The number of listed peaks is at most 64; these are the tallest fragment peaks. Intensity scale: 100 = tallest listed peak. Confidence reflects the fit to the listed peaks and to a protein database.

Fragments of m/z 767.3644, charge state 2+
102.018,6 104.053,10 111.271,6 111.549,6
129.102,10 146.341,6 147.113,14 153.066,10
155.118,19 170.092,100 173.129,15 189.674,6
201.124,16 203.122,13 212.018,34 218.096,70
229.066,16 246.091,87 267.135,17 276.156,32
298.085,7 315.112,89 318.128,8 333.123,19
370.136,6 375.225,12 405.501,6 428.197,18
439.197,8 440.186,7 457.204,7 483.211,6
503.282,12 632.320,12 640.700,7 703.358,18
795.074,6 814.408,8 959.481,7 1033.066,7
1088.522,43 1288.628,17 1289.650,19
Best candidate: no reliable match

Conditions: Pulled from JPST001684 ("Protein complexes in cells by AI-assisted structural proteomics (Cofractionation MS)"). Sample organism: Bacillus subtilis subsp. subtilis str. 168. Peptides were produced with trypsin as the protease. Source instrument: Q Exactive.